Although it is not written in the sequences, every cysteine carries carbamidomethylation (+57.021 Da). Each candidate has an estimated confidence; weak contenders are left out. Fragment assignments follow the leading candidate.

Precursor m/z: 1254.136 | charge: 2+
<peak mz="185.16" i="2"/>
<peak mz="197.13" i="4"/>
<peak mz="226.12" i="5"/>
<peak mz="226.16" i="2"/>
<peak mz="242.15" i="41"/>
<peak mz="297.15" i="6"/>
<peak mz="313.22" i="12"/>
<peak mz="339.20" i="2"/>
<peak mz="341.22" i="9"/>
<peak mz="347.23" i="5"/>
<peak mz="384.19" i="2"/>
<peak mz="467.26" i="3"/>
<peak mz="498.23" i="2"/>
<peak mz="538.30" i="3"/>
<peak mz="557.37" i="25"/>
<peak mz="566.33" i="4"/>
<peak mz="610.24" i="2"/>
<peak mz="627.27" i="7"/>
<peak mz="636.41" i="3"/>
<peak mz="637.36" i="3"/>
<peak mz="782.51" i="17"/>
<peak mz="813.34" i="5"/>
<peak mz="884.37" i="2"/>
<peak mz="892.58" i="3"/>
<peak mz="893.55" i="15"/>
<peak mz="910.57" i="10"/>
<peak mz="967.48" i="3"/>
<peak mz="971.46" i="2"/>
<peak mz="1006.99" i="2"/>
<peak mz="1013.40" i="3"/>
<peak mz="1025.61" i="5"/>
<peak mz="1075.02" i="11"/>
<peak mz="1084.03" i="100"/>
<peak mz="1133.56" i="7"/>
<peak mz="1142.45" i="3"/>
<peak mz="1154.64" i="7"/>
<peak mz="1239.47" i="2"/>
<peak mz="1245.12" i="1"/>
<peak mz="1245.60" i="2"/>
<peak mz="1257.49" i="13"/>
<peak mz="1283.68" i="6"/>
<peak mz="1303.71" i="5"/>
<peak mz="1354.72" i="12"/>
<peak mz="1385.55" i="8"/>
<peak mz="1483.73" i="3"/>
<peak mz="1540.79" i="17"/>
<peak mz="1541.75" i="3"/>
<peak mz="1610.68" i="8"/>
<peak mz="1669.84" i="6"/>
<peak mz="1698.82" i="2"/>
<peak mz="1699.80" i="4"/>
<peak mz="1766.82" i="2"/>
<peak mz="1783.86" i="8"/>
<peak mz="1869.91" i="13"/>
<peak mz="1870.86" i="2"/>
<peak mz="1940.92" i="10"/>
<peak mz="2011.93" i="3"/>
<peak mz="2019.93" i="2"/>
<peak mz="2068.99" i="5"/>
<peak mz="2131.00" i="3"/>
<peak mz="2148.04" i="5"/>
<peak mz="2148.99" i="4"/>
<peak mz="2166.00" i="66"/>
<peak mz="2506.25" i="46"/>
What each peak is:
* 347.23 = y3
* 557.37 = y5
* 782.51 = y7
* 910.57 = y8
* 1025.61 = y9
* 1154.64 = y10
* 1283.68 = y11
* 1354.72 = y12
* 1540.79 = y14
* 1669.84 = y15
* 1783.86 = y16
* 971.46 = y18++
* 1006.99 = y19++
* 1084.03 = y21++
* 1133.56 = y22++
* 242.15 = b3
* 341.22 = b4
* 566.33 = b7
* 637.36 = b8
* 967.48 = b11
* 893.55 = y8-NH3
* 1766.82 = y16-NH3
* 1075.02 = y21-H2O++
* 313.22 = a4
* 1245.12 = p-H2O++
* 197.13 = VP internal
* 226.12 = QP internal
* 226.16 = PK internal
* 297.15 = PGAA internal
* 384.19 = PGAAS internal
* 498.23 = PGAASN internal
* 636.41 = PKPLSL internal
Proposed peptide: AGLVPGAASNEGEAEEDQPKPLSLK
How sure: 99%
Lower-ranked matches: none
Modified residues: none
Chemical formula: C107H175N29O40
Matched intensity: 59%
Bonds covered: 16 of 24
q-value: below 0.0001
Source protein: SH3 domain-containing protein (SMACR_07376, A0A8S8ZRZ9)
Protein positions: 269-293
Organism: Sordaria macrospora

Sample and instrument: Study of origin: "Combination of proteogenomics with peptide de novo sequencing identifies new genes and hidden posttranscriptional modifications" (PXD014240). The biological material was derived from Sordaria macrospora. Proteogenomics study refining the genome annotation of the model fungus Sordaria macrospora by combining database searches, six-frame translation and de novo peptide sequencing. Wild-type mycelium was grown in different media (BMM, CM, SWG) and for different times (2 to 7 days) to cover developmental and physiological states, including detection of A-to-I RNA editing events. Experimental condition: strain: R19027 (wild type); genotype: wild type; genome: PRJNA391581; material: mycelium; time: 7 days; medium: BMM liquid medium; method: trypsin digestion, pH 8. Proteins were proteolysed with trypsin.